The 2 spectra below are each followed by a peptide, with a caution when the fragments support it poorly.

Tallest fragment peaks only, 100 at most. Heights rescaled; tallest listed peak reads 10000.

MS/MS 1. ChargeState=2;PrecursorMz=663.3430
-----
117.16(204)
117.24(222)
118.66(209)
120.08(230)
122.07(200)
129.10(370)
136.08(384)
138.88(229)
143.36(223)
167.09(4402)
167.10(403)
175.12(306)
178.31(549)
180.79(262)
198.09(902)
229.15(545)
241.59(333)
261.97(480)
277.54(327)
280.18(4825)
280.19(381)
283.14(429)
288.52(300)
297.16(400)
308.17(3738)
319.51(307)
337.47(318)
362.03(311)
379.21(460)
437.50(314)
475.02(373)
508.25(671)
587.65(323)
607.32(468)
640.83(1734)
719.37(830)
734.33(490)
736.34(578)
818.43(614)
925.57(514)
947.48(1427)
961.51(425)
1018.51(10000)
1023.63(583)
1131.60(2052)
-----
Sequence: (+57.02)-HIAEVSQEVTR [weak, 45%]; else H(+57.02)IAEVSQEVTR [weak, 40%]
Assignments for the leading candidate: y1+ +R 175.12, y6+ 719.37, y7+ +V 818.43, y8+ +E 947.48, y9+ +A 1018.51, y10+ +I 1131.60, b2+ +(+57.02)-HI 308.17, b3+ +A 379.21, b4+ +E 508.25, b5+ +V 607.32, a1+ 167.09, a2+ 280.18

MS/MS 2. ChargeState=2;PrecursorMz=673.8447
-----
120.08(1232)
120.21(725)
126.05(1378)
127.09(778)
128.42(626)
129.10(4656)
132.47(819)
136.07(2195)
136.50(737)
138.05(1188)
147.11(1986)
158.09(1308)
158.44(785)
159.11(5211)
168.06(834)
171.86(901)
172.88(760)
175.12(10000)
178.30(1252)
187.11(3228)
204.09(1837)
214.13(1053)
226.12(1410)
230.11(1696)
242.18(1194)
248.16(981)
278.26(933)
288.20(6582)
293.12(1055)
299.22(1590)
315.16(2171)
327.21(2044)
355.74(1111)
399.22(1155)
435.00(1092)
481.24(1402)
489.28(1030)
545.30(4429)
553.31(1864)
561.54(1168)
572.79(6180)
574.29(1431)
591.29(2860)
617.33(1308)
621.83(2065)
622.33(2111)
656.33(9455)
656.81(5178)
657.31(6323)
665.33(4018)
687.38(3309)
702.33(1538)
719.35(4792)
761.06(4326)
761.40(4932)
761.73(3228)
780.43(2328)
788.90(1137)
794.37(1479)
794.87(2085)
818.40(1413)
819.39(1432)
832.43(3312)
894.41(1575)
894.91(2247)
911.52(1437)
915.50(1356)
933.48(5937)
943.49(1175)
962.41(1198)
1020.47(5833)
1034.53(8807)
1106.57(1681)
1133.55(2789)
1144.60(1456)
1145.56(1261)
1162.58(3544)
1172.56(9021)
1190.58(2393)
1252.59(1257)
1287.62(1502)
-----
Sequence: (+57.02)-RLPENLYNDR [moderate, 80%]
Assignments: y1+ +R 175.12, y6+ 794.37, y8+ +PE 1020.47, y9+ +L 1133.55, b1+ +(+57.02)-R 214.13, b2+ +L 327.21, b4+ +PE 553.31, b6+ +NL 780.43, b7+ +Y 943.49, b9+ +ND 1172.56, y1-NH3+ 158.09, a2+ 299.22, a7+ 915.50, precursor-NH3++ 665.33, Imm-Y 136.07

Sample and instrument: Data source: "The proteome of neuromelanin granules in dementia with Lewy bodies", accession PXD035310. Species sampled: Homo sapiens. The peptides come from proteins digested with trypsin. Fragmentation by HCD; spectra measured on Orbitrap Fusion Lumos.